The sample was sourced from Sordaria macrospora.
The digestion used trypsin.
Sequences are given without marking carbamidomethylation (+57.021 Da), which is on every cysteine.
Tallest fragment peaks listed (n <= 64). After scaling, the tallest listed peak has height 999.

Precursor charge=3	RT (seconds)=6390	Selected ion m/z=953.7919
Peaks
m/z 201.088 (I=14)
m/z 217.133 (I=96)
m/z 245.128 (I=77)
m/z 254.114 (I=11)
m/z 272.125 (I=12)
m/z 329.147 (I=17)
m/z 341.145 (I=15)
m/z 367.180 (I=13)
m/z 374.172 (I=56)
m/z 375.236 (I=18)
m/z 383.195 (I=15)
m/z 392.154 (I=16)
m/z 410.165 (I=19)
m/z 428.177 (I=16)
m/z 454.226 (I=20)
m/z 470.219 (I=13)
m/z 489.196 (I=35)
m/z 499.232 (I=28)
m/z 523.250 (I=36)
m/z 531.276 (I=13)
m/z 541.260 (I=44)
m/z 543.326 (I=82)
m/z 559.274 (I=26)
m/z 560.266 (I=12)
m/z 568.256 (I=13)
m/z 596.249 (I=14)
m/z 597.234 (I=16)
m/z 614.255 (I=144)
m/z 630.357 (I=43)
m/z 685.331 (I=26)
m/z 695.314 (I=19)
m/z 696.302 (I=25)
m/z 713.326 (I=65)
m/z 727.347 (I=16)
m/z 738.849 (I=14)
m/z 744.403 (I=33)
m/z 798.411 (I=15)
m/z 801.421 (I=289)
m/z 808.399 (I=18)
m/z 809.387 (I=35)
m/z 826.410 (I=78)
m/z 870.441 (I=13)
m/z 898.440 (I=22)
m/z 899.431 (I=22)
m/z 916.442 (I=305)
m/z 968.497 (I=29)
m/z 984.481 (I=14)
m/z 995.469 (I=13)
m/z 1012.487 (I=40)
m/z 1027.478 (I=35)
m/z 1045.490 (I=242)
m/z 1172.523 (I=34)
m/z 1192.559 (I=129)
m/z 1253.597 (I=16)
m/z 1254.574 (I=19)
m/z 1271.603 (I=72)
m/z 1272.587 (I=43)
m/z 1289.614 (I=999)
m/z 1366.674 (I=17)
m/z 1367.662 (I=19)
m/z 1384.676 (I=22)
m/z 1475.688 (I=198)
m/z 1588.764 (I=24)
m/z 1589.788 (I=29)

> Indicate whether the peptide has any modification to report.
Yes. What should be reported: deamidation on N18.

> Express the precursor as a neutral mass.
The m/z less the proton mass (1.00728), all multiplied by 3, is 2858.354 Da.

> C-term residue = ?
Arginine (R)

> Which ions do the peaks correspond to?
{"y3": 375.24, "y5": 543.33, "y6": 630.36, "y7": 744.40, "y8": 801.42, "y9": 916.44, "y10": 1045.49, "y10^2+": 523.25, "y11": 1192.56, "y12": 1289.61, "y13": 1475.69, "y14": 1588.76, "b2": 201.09, "b3": 272.13, "b6": 559.27, "b11": 1172.52, "b12": 1271.60, "b13": 1384.68, "y9-H2O": 898.44, "y9-NH3": 899.43, "y10-H2O": 1027.48, "y12-NH3": 1272.59, "b3-H2O": 254.11, "b4-H2O": 341.15, "b5-H2O": 428.18, "b6-H2O": 541.26, "b12-NH3": 1254.57, "b13-H2O": 1366.67, "b13-NH3": 1367.66, "a6": 531.28, "internal PF-CO": 217.13, "internal PF": 245.13, "internal NDV": 329.15, "internal PFE": 374.17, "internal PFEN(deam)": 489.20, "internal PTWN": 499.23, "internal PTWND": 614.26, "internal PTWNDV": 713.33}

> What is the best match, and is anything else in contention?
1) EAASSLPTWNDVLWPFEN(deam)GNSPASLR	99%

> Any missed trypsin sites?
No site was missed.

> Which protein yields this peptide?
SET domain-containing protein (SMACR_06551, A0A8S8ZS57), residues 164 to 189.